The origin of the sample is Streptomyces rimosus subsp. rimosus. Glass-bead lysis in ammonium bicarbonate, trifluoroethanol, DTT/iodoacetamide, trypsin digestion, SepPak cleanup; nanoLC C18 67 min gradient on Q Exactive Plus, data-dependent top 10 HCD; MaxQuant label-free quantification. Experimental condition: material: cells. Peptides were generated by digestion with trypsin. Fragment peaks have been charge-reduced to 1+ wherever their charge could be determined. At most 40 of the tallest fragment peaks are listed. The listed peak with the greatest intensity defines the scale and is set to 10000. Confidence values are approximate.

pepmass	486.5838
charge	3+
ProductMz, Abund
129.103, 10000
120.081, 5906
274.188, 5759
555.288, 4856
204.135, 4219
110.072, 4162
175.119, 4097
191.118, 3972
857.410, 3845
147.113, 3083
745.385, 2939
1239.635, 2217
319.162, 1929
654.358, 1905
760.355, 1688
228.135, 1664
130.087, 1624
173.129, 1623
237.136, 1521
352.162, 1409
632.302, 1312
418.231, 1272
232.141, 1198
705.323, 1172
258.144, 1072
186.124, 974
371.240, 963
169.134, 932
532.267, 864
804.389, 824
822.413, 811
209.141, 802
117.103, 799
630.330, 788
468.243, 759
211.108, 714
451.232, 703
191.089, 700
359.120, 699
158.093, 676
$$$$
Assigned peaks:
- y1, 147.113
- y2, 204.135
- y3, 319.162
- y4, 418.231
- y5, 555.288
- y6, 654.358
- y11, 1239.635
- b6, 705.323
- b7, 804.389
- y1-18, 129.103
- y1-17, 130.087
- y2-18, 186.124
- a2, 191.118
- VH-28 internal, 209.141
- VH internal, 237.136
- HVD internal, 352.162
- DEN internal, 359.120
- VHVD internal, 451.232
- immonium H, 110.072
- immonium F, 120.081
Best candidate: AFKDENVVHVDGK
Estimated confidence: 99%
Elemental formula: C64H100N18O21
Calculated monoisotopic mass: 1456.7310 Da
Explained intensity: 62%
Cleavages seen: 8 of 12
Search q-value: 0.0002
Taxon: Streptomyces rimosus
Observed mass: 1456.730 Da
Residues the ladder does not order: A1-F2, K3-N6